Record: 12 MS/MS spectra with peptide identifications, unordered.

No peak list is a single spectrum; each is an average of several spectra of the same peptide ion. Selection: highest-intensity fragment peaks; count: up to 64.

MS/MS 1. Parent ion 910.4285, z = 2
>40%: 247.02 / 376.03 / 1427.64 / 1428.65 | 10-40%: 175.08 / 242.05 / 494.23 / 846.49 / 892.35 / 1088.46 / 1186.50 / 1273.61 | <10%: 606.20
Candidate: QYTPGSVAASYNSSPYK
P(correct): 90%
Calculated monoisotopic mass: 1818.8424 Da
Matched intensity: 68%
Order not fixed by the main ion series: Y2-T3, P4-G5, V7-S13, S14-K17
Assigned peaks:
* 376.03 = b3-NH3
* 494.23 = y4
* 606.20 = a6
* 846.49 = y16++
* 1186.50 = y11
* 1273.61 = y12
* 1427.64 = y14
* 1428.65 = y14 iso1

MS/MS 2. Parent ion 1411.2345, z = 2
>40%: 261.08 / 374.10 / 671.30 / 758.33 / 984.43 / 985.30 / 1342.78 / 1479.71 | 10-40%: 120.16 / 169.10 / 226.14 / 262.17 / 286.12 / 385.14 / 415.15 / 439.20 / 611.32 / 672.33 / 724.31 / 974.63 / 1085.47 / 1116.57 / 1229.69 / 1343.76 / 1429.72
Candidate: RAVELLYEAALISSGYTPESPAELGGK
P(correct): 90%
Calculated monoisotopic mass: 2820.4545 Da
Matched intensity: 76%
Order not fixed by the main ion series: R1-E8, S14-Y16, P18-E19, P21-E23, G25-K27
Assigned peaks:
* 261.08 = y3
* 374.10 = y4
* 439.20 = b4-NH3
* 671.30 = y7
* 672.33 = y7 iso1
* 758.33 = y8
* 974.63 = b8
* 984.43 = y10
* 985.30 = y10 iso1
* 1085.47 = y11
* 1116.57 = b10
* 1229.69 = b11
* 1342.78 = b12
* 1343.76 = b12 iso1
* 1429.72 = b13
* 1479.71 = y15

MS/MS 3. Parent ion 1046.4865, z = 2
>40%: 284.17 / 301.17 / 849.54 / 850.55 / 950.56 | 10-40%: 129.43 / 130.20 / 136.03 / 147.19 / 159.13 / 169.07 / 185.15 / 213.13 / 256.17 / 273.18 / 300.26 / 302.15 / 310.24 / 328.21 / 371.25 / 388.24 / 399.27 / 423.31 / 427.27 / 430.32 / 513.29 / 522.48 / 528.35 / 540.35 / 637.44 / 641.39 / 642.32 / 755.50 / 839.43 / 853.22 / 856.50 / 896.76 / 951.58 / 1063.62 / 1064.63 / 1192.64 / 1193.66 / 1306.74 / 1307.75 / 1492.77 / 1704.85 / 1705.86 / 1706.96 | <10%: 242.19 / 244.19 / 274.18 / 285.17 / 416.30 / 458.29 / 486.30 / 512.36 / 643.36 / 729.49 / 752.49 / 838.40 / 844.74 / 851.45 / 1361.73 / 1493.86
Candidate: NWSPDWNELTPDDVIYK
P(correct): 99%
Calculated monoisotopic mass: 2090.9585 Da
Matched intensity: 67%
Order not fixed by the main ion series: N1-W2, P4-D5
Assigned peaks:
* 130.20 = y1-NH3
* 136.03 = Y immonium
* 147.19 = y1
* 159.13 = W immonium
* 273.18 = a2
* 284.17 = b2-NH3
* 301.17 = b2
* 310.24 = y2
* 371.25 = b3-NH3
* 388.24 = b3
* 423.31 = y3
* 522.48 = y4
* 637.44 = y5
* 752.49 = y6
* 849.54 = y7
* 850.55 = y7 iso1
* 853.22 = y14++
* 896.76 = y15++
* 950.56 = y8
* 951.58 = y8 iso1
* 1063.62 = y9
* 1064.63 = y9 iso1
* 1192.64 = y10
* 1193.66 = y10 iso1
* 1306.74 = y11
* 1307.75 = y11 iso1
* 1492.77 = y12
* 1493.86 = y12 iso1
* 1704.85 = y14
* 1705.86 = y14 iso1

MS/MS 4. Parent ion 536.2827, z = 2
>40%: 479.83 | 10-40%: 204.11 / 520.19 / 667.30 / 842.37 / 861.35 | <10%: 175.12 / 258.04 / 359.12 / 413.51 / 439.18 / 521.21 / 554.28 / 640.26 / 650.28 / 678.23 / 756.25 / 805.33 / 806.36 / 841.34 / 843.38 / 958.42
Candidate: LPGHFGSTAGK
P(correct): 99%
Calculated monoisotopic mass: 1070.5509 Da
Matched intensity: 79%
Order not fixed by the main ion series: G3-H4, G6-A9, G10-K11
Assigned peaks:
* 204.11 = y2
* 359.12 = y4-NH3
* 479.83 = y10++
* 520.19 = y6
* 521.21 = y6 iso1
* 650.28 = y7-NH3
* 667.30 = y7
* 678.23 = b7-H2O
* 861.35 = y9
* 958.42 = y10

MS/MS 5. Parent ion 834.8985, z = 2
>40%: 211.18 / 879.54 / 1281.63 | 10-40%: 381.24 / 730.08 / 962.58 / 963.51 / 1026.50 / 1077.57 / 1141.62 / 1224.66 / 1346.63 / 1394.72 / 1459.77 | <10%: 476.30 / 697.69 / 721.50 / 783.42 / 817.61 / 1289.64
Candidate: PLIGFDM(ox)GGTSTDVSR
P(correct): 90%
Calculated monoisotopic mass: 1667.7825 Da
Matched intensity: 53%
Order not fixed by the main ion series: P1-L2, I3-G4, G8-T12, D13-R16
Assigned peaks:
* 211.18 = b2
* 381.24 = b4
* 476.30 = y4
* 730.08 = y14++
* 879.54 = y9
* 1026.50 = y10
* 1141.62 = y11

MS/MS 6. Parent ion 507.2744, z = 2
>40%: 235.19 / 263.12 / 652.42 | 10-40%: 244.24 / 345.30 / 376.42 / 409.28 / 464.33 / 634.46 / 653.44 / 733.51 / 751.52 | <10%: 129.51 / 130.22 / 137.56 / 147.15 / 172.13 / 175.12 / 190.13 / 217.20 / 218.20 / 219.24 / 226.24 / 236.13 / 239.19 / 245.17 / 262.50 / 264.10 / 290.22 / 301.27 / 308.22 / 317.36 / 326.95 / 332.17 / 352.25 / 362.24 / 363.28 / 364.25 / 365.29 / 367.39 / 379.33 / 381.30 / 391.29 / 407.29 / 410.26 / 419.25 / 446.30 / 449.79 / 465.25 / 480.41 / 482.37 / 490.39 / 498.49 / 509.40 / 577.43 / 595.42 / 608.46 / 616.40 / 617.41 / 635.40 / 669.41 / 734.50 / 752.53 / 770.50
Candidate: N(deam)FVGIHTPK
P(correct): 99%
Calculated monoisotopic mass: 1012.5342 Da
Matched intensity: 70%
Order not fixed by the main ion series: none
Assigned peaks:
* 147.15 = y1
* 226.24 = y2-H2O
* 235.19 = a2
* 244.24 = y2
* 263.12 = b2
* 345.30 = y3
* 362.24 = b3
* 376.42 = y7++
* 391.29 = a4
* 419.25 = b4
* 449.79 = y8++
* 464.33 = y4-H2O
* 482.37 = y4
* 577.43 = y5-H2O
* 595.42 = y5
* 634.46 = y6-H2O
* 652.42 = y6
* 653.44 = y6 iso1
* 669.41 = b6
* 733.51 = y7-H2O
* 751.52 = y7
* 752.53 = y7 iso1
* 770.50 = b7

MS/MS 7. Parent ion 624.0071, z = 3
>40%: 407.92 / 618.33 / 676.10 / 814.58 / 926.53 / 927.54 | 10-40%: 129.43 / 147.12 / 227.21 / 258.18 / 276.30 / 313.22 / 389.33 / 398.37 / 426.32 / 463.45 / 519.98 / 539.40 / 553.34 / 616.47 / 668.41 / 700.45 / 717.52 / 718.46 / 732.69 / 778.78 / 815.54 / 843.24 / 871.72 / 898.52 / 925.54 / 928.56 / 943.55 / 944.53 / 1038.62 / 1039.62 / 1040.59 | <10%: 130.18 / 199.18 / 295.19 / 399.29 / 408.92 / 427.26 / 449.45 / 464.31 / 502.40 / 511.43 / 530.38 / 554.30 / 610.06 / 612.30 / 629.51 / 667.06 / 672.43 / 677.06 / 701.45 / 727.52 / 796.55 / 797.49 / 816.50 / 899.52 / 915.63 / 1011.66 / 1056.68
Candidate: QGEVRFPEIPTNILEK
P(correct): 99%
Calculated monoisotopic mass: 1868.9996 Da
Matched intensity: 58%
Order not fixed by the main ion series: V4-E8, P10-T11
Assigned peaks:
* 147.12 = y1
* 258.18 = y2-H2O
* 276.30 = y2
* 389.33 = y3
* 407.92 = b7++ or y7++
* 463.45 = b8-H2O++
* 502.40 = y4
* 553.34 = b5-NH3
* 554.30 = b5-NH3 iso1
* 616.47 = y5
* 618.33 = precursor-H2O+++
* 676.10 = b12-H2O++
* 700.45 = b6-NH3 or y6-NH3
* 717.52 = y6 or b6
* 732.69 = b13-H2O++
* 778.78 = y13++
* 796.55 = b7-H2O or y7-H2O
* 814.58 = y7
* 815.54 = y7 iso1
* 843.24 = y14++
* 871.72 = y15++
* 925.54 = b8-H2O
* 943.55 = b8
* 944.53 = b8 iso1
* 1038.62 = b9-H2O or y9-H2O
* 1039.62 = y9-NH3 or b9-NH3
* 1056.68 = y9 or b9

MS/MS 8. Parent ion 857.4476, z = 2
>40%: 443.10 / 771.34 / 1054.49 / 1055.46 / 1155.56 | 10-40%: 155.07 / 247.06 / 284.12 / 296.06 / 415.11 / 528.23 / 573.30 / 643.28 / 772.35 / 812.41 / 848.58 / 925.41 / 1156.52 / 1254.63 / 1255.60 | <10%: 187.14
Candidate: QALM(ox)VTPWPTTDLPK
P(correct): 90%
Calculated monoisotopic mass: 1712.8807 Da
Matched intensity: 83%
Order not fixed by the main ion series: Q1-M4, P7-W8, P9-T10, T11-K15
Assigned peaks:
* 296.06 = b3-NH3
* 443.10 = b4-NH3
* 528.23 = y9++
* 573.30 = y5
* 643.28 = b6-NH3
* 771.34 = y7
* 772.35 = y7 iso1
* 848.58 = precursor-H2O++
* 925.41 = b8-H2O
* 1054.49 = y9
* 1055.46 = y9 iso1
* 1155.56 = y10
* 1156.52 = y10 iso1
* 1254.63 = y11
* 1255.60 = y11 iso1

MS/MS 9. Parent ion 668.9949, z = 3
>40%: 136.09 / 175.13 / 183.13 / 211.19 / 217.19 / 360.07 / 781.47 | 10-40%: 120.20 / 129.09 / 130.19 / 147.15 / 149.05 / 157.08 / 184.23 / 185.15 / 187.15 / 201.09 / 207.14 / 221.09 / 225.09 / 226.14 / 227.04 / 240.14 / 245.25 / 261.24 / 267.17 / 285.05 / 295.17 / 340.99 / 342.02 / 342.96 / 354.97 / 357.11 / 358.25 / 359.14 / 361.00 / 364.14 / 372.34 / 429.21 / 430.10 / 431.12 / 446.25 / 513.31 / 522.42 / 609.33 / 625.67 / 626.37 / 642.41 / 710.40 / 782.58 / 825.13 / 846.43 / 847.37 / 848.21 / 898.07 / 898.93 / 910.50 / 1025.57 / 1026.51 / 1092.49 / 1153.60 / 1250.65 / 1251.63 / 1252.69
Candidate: PLFFSYPKDEATYGVDR
P(correct): 99%
Calculated monoisotopic mass: 2003.9629 Da
Matched intensity: 40%
Order not fixed by the main ion series: P1-L2, F4-Y6, G14-D16
Assigned peaks:
* 120.20 = F immonium
* 136.09 = Y immonium
* 175.13 = y1
* 183.13 = a2
* 211.19 = b2
* 358.25 = b3
* 429.21 = y4-NH3
* 446.25 = y4
* 513.31 = y9++
* 609.33 = y5
* 710.40 = y6
* 781.47 = y7
* 782.58 = y7 iso1
* 898.07 = y15++
* 910.50 = y8
* 1025.57 = y9
* 1026.51 = y9 iso1
* 1153.60 = y10
* 1250.65 = y11

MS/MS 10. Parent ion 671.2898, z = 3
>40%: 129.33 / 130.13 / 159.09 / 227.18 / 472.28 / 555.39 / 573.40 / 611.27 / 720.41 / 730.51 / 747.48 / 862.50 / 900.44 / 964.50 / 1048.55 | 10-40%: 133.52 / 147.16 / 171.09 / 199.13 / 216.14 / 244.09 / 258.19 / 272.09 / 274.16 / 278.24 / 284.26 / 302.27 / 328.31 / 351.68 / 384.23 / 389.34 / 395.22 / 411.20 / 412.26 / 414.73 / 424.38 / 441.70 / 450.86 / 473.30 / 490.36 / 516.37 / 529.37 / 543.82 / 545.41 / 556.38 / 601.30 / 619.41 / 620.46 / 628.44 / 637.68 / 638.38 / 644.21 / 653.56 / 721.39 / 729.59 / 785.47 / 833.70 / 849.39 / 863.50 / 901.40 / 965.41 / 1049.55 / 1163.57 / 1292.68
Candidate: RDAETM(ox)EDWDQETLEK
P(correct): 99%
Calculated monoisotopic mass: 2010.8477 Da
Matched intensity: 43%
Order not fixed by the main ion series: R1-D2, A3-E4, L14-E15
Assigned peaks:
* 147.16 = y1
* 159.09 = W immonium
* 272.09 = b2
* 389.34 = y3
* 472.28 = b4
* 490.36 = y4
* 573.40 = b5
* 601.30 = y5-H2O
* 619.41 = y5
* 720.41 = b6 or y11++
* 747.48 = y6
* 849.39 = b7
* 862.50 = y7
* 863.50 = y7 iso1
* 964.50 = b8
* 965.41 = b8 iso1
* 1048.55 = y8
* 1049.55 = y8 iso1
* 1163.57 = y9
* 1292.68 = y10

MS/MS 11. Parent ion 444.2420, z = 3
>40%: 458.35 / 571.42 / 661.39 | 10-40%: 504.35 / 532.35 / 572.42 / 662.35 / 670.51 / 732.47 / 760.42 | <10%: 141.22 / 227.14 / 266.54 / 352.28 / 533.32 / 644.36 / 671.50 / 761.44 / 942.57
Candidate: RDPYEVLSVPR
P(correct): 90%
Calculated monoisotopic mass: 1329.7041 Da
Matched intensity: 99%
Order not fixed by the main ion series: R1-Y4, S8-R11
Assigned peaks:
* 266.54 = b4++
* 458.35 = y4
* 504.35 = a4
* 532.35 = b4
* 533.32 = b4 iso1
* 571.42 = y5
* 572.42 = y5 iso1
* 644.36 = b5-NH3
* 661.39 = b5
* 662.35 = b5 iso1
* 670.51 = y6
* 671.50 = y6 iso1
* 732.47 = a6
* 760.42 = b6
* 761.44 = b6 iso1
* 942.57 = b8-H2O

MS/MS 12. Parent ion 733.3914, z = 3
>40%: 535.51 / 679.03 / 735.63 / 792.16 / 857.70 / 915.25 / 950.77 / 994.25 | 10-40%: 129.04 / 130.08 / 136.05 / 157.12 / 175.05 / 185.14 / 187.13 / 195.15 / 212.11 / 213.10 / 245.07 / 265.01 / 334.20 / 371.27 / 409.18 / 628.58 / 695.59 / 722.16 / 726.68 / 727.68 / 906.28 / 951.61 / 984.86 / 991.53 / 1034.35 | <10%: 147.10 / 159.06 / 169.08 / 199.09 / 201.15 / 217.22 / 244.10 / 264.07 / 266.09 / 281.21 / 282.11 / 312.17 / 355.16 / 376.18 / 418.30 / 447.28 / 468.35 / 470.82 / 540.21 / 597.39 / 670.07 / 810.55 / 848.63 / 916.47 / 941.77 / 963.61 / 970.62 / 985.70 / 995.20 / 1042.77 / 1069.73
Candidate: NPSADMLLTADELNVGLIRR
P(correct): 99%
Calculated monoisotopic mass: 2197.1525 Da
Matched intensity: 61%
Order not fixed by the main ion series: A10-D11, L13-R19
Assigned peaks:
* 157.12 = y1-H2O
* 175.05 = y1
* 195.15 = b2-NH3
* 212.11 = b2
* 281.21 = b3-H2O
* 282.11 = b3-NH3
* 470.82 = y8++
* 535.51 = y9++
* 597.39 = y5-NH3
* 628.58 = y11++
* 670.07 = y12-H2O++
* 679.03 = y12++
* 695.59 = y19+++ or y6-H2O
* 735.63 = y13++
* 792.16 = y14++
* 810.55 = y7-NH3
* 857.70 = y15++
* 915.25 = y16++
* 950.77 = y17++
* 994.25 = y18++
* 1042.77 = y19++
* 1069.73 = y9

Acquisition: Sampled organism(s): Zea mays. How were the ions fragmented? By HCD. Expect fragment mass errors of up to 0.5 m/z.